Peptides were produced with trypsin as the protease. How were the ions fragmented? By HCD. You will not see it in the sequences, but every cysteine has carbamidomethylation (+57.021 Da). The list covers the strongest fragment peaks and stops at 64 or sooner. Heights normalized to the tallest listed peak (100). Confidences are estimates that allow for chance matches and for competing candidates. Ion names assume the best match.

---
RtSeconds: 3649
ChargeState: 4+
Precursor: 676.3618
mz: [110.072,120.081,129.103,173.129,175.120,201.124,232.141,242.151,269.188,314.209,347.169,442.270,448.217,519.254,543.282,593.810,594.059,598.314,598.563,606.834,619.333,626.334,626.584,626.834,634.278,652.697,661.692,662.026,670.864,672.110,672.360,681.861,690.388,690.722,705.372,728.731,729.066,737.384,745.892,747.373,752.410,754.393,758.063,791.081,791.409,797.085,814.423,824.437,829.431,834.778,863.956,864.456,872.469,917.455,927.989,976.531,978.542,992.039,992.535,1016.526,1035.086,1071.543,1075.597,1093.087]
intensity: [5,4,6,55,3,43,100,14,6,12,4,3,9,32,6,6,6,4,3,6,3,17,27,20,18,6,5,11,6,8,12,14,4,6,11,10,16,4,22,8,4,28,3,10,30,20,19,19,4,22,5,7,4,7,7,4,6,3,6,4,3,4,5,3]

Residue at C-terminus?
Arginine, R.

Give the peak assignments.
[(175.120, "y1 +R"), (232.141, "y2 +G"), (347.169, "y3 +D"), (448.217, "y4 +T"), (519.254, "y5 +A"), (634.278, "y6 +D"), (747.373, "y7 +L"), (681.861, "y13++"), (745.892, "y14++ +Q"), (814.423, "y15++ +H"), (543.282, "y15+++"), (863.956, "y16++ +V"), (927.989, "y17++ +Q"), (992.039, "y18++ +K"), (661.692, "y18+++"), (705.372, "y19+++ +M"), (754.393, "y20+++ +F"), (797.085, "y21+++ +Q"), (834.778, "y22+++ +I"), (626.334, "y22++++"), (872.469, "y23+++ +L"), (201.124, "b2 +SL"), (314.209, "b3 +I"), (442.270, "b4 +Q"), (976.531, "b8"), (1075.597, "b9 +V"), (606.834, "b10++ +H"), (670.864, "b11++ +Q"), (978.542, "b17++"), (652.697, "b17+++"), (1035.086, "b18++ +L"), (690.388, "b18+++"), (728.731, "b19+++ +D"), (752.410, "b20+++ +A"), (824.437, "b22+++ +TD"), (737.384, "y14-NH3++"), (598.314, "b10-NH3++"), (173.129, "a2"), (672.110, "prec-NH3++++"), (242.151, "IQ internal"), (110.072, "immonium H"), (120.081, "immonium F"), (626.584, "y22++++ isotope"), (626.834, "y22++++ 2nd isotope"), (662.026, "y18+++ isotope"), (672.360, "prec-NH3++++ isotope"), (690.722, "b18+++ isotope"), (729.066, "b19+++ isotope"), (864.456, "y16++ isotope"), (992.535, "y18++ isotope")]

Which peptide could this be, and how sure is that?
SLIQFMKQVHQGVRGFVLDATDGR (99%)